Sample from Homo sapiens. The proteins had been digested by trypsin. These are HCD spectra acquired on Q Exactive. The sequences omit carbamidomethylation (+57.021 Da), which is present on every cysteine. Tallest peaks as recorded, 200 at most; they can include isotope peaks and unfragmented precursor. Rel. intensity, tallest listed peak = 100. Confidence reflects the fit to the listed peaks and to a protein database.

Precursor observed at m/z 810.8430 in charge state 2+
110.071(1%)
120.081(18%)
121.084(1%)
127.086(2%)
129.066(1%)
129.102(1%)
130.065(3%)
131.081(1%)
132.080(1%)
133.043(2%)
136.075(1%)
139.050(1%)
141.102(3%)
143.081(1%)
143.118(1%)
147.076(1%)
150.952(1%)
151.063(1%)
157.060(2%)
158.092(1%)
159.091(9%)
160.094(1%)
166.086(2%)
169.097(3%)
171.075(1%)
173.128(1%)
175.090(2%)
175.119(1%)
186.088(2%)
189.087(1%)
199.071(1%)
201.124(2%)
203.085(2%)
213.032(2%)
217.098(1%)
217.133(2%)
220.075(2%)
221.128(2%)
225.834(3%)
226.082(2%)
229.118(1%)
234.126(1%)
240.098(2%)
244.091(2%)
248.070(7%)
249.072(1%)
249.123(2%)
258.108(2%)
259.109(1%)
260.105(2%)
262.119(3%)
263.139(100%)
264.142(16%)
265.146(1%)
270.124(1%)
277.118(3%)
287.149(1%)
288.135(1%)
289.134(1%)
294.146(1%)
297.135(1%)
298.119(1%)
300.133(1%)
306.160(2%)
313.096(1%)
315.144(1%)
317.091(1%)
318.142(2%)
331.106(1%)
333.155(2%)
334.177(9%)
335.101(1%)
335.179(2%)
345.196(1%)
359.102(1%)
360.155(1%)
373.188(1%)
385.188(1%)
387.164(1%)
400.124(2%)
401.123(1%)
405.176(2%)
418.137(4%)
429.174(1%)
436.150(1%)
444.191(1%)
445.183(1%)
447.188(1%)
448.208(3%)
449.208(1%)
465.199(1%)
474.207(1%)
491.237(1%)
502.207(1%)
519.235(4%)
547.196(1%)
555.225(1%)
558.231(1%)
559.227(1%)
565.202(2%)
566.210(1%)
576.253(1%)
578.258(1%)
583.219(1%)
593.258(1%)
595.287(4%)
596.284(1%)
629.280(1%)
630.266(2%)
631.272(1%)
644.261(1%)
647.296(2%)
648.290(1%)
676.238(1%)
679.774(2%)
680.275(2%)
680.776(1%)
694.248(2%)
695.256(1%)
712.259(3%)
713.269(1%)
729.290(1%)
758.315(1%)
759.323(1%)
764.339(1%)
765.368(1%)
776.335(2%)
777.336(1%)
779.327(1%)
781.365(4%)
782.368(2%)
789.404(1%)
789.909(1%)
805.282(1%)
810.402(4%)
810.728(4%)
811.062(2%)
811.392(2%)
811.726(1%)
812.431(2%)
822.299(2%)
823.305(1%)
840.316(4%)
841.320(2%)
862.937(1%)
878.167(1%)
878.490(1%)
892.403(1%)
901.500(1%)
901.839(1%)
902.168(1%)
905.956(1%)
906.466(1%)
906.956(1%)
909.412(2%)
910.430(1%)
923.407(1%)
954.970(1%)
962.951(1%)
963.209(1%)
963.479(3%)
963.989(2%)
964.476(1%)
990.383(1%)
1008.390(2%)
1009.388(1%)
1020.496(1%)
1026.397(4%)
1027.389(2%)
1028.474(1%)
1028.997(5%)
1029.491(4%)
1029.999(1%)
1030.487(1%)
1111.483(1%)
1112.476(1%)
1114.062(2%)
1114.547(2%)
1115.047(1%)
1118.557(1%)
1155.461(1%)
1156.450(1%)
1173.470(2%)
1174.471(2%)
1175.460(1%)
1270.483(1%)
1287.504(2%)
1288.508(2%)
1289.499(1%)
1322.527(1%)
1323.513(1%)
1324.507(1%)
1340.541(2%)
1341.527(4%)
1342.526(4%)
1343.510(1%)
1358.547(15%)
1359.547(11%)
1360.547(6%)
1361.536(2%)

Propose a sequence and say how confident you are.
SCSTFEQWFNAPF
Certainty: 99%

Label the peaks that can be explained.
166.086 y1, 263.139 y2, 334.177 y3, 595.287 y5, 781.365 y6, 248.070 b2, 335.101 b3, 436.150 b4, 583.219 b5, 712.259 b6, 840.316 b7, 1026.397 b8, 1173.470 b9, 1287.504 b10, 1358.547 b11, 578.258 y5-NH3, 764.339 y6-NH3, 892.403 y7-NH3, 317.091 b3-H2O, 418.137 b4-H2O, 565.202 b5-H2O, 694.248 b6-H2O, 822.299 b7-H2O, 1008.390 b8-H2O, 1155.461 b9-H2O, 1156.450 b9-NH3, 1270.483 b10-NH3, 1340.541 b11-H2O, 1341.527 b11-NH3, 220.075 a2, 555.225 a5, 141.102 AP-CO internal, 158.092 NA-CO internal, 169.097 AP internal, 171.075 ST-H2O internal, 186.088 NA internal, 189.087 ST internal, 221.128 TF-CO internal, 234.126 FN-CO internal, 240.098 EQ-H2O internal, 249.123 TF internal, 258.108 EQ internal, 259.109 FE-H2O internal, 262.119 FN internal, 277.118 FE internal, 287.149 QW-CO internal, 315.144 QW internal, 333.155 FNA internal, 387.164 FEQ-H2O internal, 405.176 FEQ internal, 444.191 EQW internal, 465.199 STFE internal, 519.235 WFNA internal, 576.253 QWFN internal, 120.081 Imm-F, 133.043 Imm-C(cam), 159.091 Imm-W, 121.084 Imm-F+i, 160.094 Imm-W+i, 249.072 b2+i, 264.142 y2+i, 265.146 y2+2i, 335.179 y3+i, 566.210 b5-H2O+i, 695.256 b6-H2O+i, 713.269 b6+i, 782.368 y6+i, 823.305 b7-H2O+i, 841.320 b7+i, 1009.388 b8-H2O+i, 1174.471 b9+i, 1288.508 b10+i, 1342.526 b11-NH3+i, 1359.547 b11+i, 1360.547 b11+2i